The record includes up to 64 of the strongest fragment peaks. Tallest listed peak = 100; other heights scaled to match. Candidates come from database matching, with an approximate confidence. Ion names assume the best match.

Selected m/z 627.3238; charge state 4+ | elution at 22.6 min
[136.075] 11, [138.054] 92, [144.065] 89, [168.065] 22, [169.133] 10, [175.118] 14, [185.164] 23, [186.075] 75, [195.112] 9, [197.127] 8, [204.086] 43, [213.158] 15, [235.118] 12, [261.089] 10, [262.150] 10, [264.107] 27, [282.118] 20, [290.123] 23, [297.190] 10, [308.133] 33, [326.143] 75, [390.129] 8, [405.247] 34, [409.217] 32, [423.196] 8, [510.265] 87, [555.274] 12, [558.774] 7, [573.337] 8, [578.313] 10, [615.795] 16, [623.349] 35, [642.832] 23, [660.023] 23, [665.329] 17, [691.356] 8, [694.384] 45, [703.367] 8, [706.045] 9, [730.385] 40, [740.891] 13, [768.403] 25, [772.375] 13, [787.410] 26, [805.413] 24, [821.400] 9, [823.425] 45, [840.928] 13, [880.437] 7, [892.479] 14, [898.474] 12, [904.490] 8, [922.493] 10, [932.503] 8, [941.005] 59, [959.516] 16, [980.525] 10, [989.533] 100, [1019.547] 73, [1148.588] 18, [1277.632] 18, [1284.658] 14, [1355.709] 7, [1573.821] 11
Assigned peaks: 138.05 is ox HexNAc fragment; 144.07 is ox HexNAc fragment; 168.07 is ox HexNAc-2H2O; 169.13 is PV-CO internal; 175.12 is y1+; 186.08 is ox HexNAc-H2O; 195.11 is PP internal; 197.13 is PV internal; 204.09 is ox HexNAc; 235.12 is HP internal; 262.15 is y2+; 297.19 is PAK internal; 308.13 is b3-H2O+; 326.14 is b3+; 405.25 is PPPL internal; 409.22 is y3+; 423.20 is b4+; 510.27 is y4+; 555.27 is PAKEE internal; 573.34 is PPPLPA internal; 578.31 is b11++; 623.35 is y5+; 642.83 is b12++; 660.02 is y18+++; 691.36 is b13++; 694.38 is y6+; 703.37 is y12++; 730.39 is b7+; 740.89 is b14++; 768.40 is Y0+++; 787.41 is y14++; 805.41 is b15++; 823.43 is y7+; 840.93 is b16++; 892.48 is y16++; 898.47 is b9+; 904.49 is y8-H2O+; 922.49 is y8+; 941.01 is y17++; 980.53 is y18-H2O++; 989.53 is y18++; 1019.55 is y9+; 1148.59 is y10+; 1277.63 is y11+; 1284.66 is b12+; 1573.82 is y14+
Peptide: STHPPPLPAKEEPVEALTFSR, carrying O-linked sugar of composition HexNAc1 (+203.079 Da) at an undetermined site
Est. probability: 0.90
Runners-up: -

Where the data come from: The origin of the sample is Homo sapiens. Recorded for this sample: strain: HEK293T; material: recombinant protein purified from conditioned medium; genotype: wild type; protein: LTBP1. Protease for the digest: trypsin. Fragmentation by HCD; spectra measured on Q Exactive.